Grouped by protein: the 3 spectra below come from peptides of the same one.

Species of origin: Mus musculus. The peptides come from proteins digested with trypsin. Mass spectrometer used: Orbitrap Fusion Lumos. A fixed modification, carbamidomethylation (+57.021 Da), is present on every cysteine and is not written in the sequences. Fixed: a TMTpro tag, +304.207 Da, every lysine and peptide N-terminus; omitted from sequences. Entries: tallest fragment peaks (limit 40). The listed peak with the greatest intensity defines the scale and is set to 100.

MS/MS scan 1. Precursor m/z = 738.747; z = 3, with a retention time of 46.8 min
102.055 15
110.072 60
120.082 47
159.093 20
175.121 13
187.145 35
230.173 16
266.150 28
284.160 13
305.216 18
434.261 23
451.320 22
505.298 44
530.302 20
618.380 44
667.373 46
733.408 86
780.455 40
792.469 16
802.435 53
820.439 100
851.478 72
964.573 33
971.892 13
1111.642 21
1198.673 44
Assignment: EAIDSPVSFLALHNQIR
P(correct): 99%
Peak labels: 175.121 is y1 | 530.302 is y4 | 667.373 is y5 | 780.455 is y6 | 851.478 is y7 | 964.573 is y8 | 1111.642 is y9 | 1198.673 is y10 | 434.261 is b1 | 505.298 is b2 | 618.380 is b3 | 733.408 is b4 | 820.439 is b5 | 802.435 is b5-H2O | 266.150 is SPV-H2O internal | 284.160 is SPV internal | 102.055 is immonium E | 110.072 is immonium H | 120.082 is immonium F | 305.216 is intact tag

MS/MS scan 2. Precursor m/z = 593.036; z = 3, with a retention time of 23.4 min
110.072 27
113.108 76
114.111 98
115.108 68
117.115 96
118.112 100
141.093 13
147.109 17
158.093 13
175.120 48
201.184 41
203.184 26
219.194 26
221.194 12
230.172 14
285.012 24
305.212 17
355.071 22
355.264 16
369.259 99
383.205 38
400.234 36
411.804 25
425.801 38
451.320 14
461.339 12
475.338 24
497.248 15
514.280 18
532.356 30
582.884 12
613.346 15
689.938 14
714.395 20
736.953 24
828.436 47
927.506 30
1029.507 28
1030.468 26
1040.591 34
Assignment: KLVNTVNPGAR
P(correct): 90%
Peak labels: 175.120 is y1 | 400.234 is y4 | 514.280 is y5 | 613.346 is y6 | 714.395 is y7 | 828.436 is y8 | 927.506 is y9 | 1040.591 is y10 | 369.259 is b1 2+ | 425.801 is b2 2+ | 475.338 is b3 2+ | 532.356 is b4 2+ | 582.884 is b5 2+ | 158.093 is y1-NH3 | 383.205 is y4-NH3 | 497.248 is y5-NH3

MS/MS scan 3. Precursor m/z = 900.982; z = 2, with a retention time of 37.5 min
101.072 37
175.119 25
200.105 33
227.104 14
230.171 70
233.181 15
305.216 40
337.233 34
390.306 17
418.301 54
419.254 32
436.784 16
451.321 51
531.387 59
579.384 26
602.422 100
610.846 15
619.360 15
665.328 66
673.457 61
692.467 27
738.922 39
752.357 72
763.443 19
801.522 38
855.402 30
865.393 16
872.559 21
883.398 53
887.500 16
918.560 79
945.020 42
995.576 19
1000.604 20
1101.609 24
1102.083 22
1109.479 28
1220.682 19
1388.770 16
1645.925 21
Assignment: NMDSMPELQK
P(correct): 99%
Peak labels: 451.321 is y1 | 579.384 is y2 | 692.467 is y3 | 918.560 is y5 | 419.254 is b1 | 665.328 is b3 | 752.357 is b4 | 883.398 is b5 | 1109.479 is b7 | 865.393 is b5-H2O | 855.402 is a5 | 101.072 is immonium Q | 305.216 is intact tag
Probably mixed in: ILAAQAQLSAQGGAQPSVEAPAPPRPTATQLTR, charge 4, m/z 901.00; its peaks: 175.119 is y1 | 531.387 is b2 | 602.422 is b3 | 673.457 is b4 | 801.522 is b5 | 872.559 is b6 | 887.500 is y8

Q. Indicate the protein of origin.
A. Regulator of nonsense transcripts 1 (Upf1, Q9EPU0).

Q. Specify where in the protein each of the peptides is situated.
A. EAIDSPVSFLALHNQIR (556-572), NMDSMPELQK (573-582), KLVNTVNPGAR (924-934).

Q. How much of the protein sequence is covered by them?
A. Of the 1124 residues in the protein, the peptides cover 38, or 3%.